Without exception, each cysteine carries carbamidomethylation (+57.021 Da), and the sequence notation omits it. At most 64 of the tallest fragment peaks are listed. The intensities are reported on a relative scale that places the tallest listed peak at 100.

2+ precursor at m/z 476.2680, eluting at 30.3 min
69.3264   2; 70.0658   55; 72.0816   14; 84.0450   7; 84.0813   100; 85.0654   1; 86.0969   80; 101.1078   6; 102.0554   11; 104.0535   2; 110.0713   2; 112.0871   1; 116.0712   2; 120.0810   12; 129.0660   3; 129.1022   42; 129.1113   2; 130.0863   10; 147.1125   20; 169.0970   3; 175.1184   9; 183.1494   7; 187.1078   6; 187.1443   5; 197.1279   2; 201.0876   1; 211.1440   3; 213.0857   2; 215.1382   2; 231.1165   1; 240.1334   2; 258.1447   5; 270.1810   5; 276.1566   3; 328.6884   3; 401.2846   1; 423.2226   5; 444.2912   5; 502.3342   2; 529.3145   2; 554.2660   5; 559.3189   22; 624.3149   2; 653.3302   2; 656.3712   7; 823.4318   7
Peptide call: KGIVMFEK (prob. 0.99)
Modifications: none
Calculated monoisotopic mass: 950.5259 Da
Bonds covered: 6 of 7
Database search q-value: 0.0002
Protein match: Iron-sulfur cluster carrier protein (mrp, P0AF08)
Protein's organism: Escherichia coli
Observed mass: 950.521 Da
Assignments:
147.1125 → y1
276.1566 → y2
423.2226 → y3
554.2660 → y4
653.3302 → y5
823.4318 → y7
529.3145 → b5
129.1022 → y1-H2O
130.0863 → y1-NH3
258.1447 → y2-H2O
169.0970 → b2-NH3
101.1078 → a1
270.1810 → int. GIV
72.0816 → immonium V
84.0450 → immonium E-H2O
84.0813 → immonium K-NH3
86.0969 → immonium L/I
102.0554 → immonium E
104.0535 → immonium M
120.0810 → immonium F

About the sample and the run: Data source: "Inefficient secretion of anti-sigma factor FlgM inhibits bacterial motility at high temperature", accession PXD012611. Source organism: Escherichia coli. The sample: run type: fraction series; material: cells; pool: peptides of all growth temperatures (37°C and 42°C); extract: high pH reversed-phase peptide fraction. Proteolytic enzyme: trypsin. Recorded on Q Exactive.